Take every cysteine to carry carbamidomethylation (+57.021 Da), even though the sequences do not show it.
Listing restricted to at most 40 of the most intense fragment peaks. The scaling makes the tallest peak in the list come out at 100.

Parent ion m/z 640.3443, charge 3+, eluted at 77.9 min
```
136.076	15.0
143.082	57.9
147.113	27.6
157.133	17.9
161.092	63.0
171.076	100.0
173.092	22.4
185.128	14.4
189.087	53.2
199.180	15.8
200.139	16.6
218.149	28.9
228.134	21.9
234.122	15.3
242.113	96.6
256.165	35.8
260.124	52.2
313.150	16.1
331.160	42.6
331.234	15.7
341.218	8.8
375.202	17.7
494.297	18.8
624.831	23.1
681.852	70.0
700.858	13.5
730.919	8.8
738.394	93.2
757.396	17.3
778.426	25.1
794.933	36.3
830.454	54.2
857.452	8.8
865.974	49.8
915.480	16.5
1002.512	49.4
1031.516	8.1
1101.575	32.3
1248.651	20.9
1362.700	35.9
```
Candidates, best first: {"STAAIINFVSHHFYLAK": "high"}
Mods: none
Theoretical neutral mass: 1918.0101 Da
Precursor error: +0.5 ppm
Matched intensity: 94%
Cleavages seen: 14 of 16
Protein: 3'-5' exoribonuclease HELZ2 (Helz2, E9QAM5)
Residues: 991-1007
Measured neutral mass: 1918.011 Da
Stretches of unproven order: S1-T2, H12-F13
Matched peaks: 171.076 b2-H2O; 242.113 b3-H2O; 738.394 y12^2+; 681.852 y11^2+; 161.092 a2; 143.082 AA internal; 830.454 y14^2+; 189.087 b2; 260.124 b3; 865.974 y15^2+; 1002.512 y8; 331.160 b4; 794.933 y13^2+; 1362.700 y11; 256.165 AAI internal; 1101.575 y9; 218.149 y2; 147.113 y1; 778.426 y6; 624.831 y10^2+; 173.092 TA internal; 228.134 IN internal; 1248.651 y10; 494.297 y4; 157.133 AI-CO internal; 375.202 INF internal; 200.139 y2-H2O; 915.480 y7; 313.150 b4-H2O; 331.234 y3; 136.076 Y immonium; 185.128 AI internal; 857.452 y15-NH3^2+; 341.218 IIN internal

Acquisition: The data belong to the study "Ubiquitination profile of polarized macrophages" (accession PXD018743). The origin of the sample is Mus musculus. The study profiles protein ubiquitination in mouse macrophages polarized by different stimuli. Macrophages treated with PBS (control), LPS (pro-inflammatory) or IL-4 (alternative stimulation) were subjected to ubiquitin-remnant (K-ε-GG) peptide enrichment and label-free LC-MS/MS, one run per condition. The sample: material: macrophages; treatment: interleukin-4; extract: K-ε-GG ubiquitin remnant peptide enrichment. Peptides were produced with trypsin as the protease. The instrument in this experiment was Q Exactive; ions were fragmented by HCD.